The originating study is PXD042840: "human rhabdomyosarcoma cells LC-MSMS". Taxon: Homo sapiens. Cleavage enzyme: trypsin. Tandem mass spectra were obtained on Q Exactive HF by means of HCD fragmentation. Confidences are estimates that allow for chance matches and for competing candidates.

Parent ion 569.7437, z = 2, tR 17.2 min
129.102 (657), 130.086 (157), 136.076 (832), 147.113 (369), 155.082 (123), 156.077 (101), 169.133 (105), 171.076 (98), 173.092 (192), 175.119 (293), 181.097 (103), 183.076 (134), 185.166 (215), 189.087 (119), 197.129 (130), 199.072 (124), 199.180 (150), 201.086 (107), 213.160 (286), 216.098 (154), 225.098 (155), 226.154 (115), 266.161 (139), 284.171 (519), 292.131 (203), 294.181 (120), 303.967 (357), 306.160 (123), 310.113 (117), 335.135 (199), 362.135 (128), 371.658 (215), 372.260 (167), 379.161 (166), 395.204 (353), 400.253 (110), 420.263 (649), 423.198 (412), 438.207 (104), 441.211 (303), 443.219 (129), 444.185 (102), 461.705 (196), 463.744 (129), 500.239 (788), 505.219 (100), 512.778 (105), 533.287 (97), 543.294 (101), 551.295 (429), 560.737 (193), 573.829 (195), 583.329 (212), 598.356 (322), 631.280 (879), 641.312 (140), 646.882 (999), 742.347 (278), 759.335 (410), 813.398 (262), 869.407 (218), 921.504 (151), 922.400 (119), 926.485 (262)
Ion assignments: {"175.119": "y1 +R", "306.160": "y2 +M", "443.219": "y3 +H", "500.239": "y4 +G", "631.280": "y5 +M", "759.335": "y6 +Q", "922.400": "y7 +Y", "461.705": "y7 2+", "505.219": "y8 2+ +S", "371.658": "y6-NH3 2+", "199.072": "b2-H2O", "362.135": "b3-H2O", "189.087": "a2", "560.737": "prec-H2O 2+", "379.161": "SYQ internal", "136.076": "imm(Y)"}
Proposed peptides:
* ESYQMGHMR, very strong
Precursor error: +2.9 ppm
Backbone bonds with an ion: 8 of 8
Organism: Homo sapiens
Stretches of unproven order: none